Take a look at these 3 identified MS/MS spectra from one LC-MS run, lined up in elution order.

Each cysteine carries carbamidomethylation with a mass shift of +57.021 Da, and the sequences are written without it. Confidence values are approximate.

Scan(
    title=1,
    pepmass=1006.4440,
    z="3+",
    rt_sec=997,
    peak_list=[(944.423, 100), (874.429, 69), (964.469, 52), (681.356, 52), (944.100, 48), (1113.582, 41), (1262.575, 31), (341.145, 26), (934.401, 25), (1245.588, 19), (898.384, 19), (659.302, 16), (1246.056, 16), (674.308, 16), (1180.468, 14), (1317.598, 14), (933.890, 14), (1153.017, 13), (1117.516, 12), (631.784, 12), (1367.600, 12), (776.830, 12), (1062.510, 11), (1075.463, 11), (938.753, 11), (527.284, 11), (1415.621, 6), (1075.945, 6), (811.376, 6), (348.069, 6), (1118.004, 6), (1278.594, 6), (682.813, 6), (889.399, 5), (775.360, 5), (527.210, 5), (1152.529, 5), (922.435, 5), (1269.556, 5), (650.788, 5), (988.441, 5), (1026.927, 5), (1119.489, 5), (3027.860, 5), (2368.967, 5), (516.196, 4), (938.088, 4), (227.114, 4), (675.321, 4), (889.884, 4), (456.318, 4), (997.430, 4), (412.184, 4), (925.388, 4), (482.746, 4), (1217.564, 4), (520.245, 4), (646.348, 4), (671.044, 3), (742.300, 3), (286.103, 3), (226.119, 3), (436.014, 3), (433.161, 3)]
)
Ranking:
#1 GEPGADGEAGRPGSSGPSGDEGQPGEPGPPGEK as its M+1 isotope - 90%
What each peak is: 964.469 (y(10)+), 681.356 (y(7)+), 341.145 (b(4)+), 934.401 (b(21)++), 1075.463 (b(24)++), 527.284 (y(5)+), 1415.621 (y(31)++), 1278.594 (y(13)+), 527.210 (b(6)+), 1152.529 (y(25)++), 1026.927 (b(23)++), 889.884 (y(19)++), 997.430 (b(11)+), 412.184 (b(5)+), 925.388 (b(21)-H2O++), 482.746 (y(10)++), 226.119 (int. PGA)

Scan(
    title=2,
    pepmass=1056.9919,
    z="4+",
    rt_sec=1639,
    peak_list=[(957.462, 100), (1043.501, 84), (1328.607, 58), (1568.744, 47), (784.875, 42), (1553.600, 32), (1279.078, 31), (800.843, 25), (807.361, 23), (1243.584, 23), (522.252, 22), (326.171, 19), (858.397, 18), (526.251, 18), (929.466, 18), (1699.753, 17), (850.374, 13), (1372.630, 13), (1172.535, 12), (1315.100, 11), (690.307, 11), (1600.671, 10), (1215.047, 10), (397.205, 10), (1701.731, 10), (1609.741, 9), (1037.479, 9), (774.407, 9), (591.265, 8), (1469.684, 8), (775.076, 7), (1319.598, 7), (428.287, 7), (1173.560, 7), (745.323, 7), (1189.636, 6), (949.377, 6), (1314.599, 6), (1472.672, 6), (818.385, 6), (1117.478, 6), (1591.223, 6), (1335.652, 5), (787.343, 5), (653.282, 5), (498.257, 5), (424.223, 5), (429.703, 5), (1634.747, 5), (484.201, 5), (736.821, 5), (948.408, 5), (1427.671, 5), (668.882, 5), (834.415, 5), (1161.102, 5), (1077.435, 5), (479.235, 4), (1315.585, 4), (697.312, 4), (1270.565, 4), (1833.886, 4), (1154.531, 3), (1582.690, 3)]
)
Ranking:
#1 ERSTSEPAVPPEEAEPHTEPEEQVPVEAEPQNIEDEAK as its M+1 isotope - 90%
What each peak is: 957.462 (b(9)+), 1043.501 (y(9)+), 1328.607 (b(24)++), 1568.744 (y(14)+), 784.875 (y(14)++), 1279.078 (b(23)++), 1243.584 (y(11)+), 522.252 (y(9)++), 326.171 (int. PVE), 858.397 (b(8)+), 526.251 (int. PVEAE), 929.466 (a(9)+), 1372.630 (y(12)+), 1172.535 (y(10)+), 690.307 (b(6)+), 1215.047 (b(22)++), 1609.741 (b(15)+), 1037.479 (b(19)++), 591.265 (y(5)+), 1319.598 (b(24)-H2O++), 1472.672 (y(26)++), 818.385 (y(7)+), 1591.223 (b(29)++), 653.282 (int. PPEEAE), 429.703 (b(8)++), 484.201 (int. PEEQ), 834.415 (y(15)++), 479.235 (b(9)++), 697.312 (int. PQNIED), 1270.565 (b(23)-NH3++), 1154.531 (y(10)-H2O+), 1582.690 (b(29)-NH3++)

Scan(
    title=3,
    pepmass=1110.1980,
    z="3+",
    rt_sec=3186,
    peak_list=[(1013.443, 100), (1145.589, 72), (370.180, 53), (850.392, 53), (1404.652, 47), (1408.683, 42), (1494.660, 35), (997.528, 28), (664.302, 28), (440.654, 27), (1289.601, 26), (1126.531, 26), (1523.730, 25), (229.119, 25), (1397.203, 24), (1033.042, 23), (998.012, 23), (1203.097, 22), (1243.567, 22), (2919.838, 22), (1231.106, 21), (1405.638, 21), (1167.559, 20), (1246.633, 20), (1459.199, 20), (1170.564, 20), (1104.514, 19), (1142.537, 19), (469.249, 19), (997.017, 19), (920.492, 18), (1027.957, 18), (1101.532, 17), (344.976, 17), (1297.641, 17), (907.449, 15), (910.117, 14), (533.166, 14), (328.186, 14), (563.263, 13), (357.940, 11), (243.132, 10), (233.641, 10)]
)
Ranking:
#1 EVIADDLPHPFGLTQYQDYIYWTDWSR - 90%
What each peak is: 1013.443 (y(7)+), 850.392 (y(6)+), 664.302 (y(5)+), 1289.601 (y(9)+), 1126.531 (y(8)+), 229.119 (b(2)+), 1231.106 (b(21)-H2O++), 1104.514 (precursor-NH3+++), 563.263 (y(4)+)

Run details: The specimen is from Homo sapiens. Sample details: run type: fraction series; strain: MHCC97H; material: cells; health: hepatocellular carcinoma; method: Q Exactive, data-dependent LC-MS/MS; fraction: fraction 13. The technique used to fragment the peptides was HCD.